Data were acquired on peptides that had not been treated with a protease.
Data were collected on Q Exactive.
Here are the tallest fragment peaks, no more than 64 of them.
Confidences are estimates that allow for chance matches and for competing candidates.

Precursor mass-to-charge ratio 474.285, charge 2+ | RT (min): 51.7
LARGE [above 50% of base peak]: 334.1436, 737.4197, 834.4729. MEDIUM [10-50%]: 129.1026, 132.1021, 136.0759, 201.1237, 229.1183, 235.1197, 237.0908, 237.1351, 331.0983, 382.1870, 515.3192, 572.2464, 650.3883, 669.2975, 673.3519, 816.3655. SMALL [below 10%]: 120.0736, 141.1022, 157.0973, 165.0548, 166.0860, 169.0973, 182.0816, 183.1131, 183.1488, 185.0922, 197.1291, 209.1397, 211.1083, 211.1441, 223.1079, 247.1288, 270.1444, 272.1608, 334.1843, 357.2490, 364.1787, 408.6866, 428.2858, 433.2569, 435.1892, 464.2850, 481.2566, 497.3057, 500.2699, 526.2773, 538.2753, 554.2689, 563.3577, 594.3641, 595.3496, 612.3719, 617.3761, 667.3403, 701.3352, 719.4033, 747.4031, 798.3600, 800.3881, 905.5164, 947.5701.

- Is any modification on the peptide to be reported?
  Negative.

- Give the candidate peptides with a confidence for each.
  LPSSVKLGF (firm)

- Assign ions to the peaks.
  166.0860 [y1], 183.1488 [a2], 211.1441 [b2], 223.1079 [y2], 428.2858 [internal-SVKL], 464.2850 [y4], 563.3577 [y5], 594.3641 [b6-H2O], 595.3496 [b6-NH3], 612.3719 [b6], 650.3883 [y6], 719.4033 [y7-H2O], 737.4197 [y7], 834.4729 [y8]

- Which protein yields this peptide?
  Sacsin (SACS, Q9NZJ4), residues 2029 to 2037.

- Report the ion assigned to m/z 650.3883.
  The peak at m/z 650.3883 is y6: the last 6 residues (SVKLGF), charge 1+.

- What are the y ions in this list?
  y1, y2, y4, y5, y6, y7 and y8.

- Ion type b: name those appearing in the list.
  b2 and b6.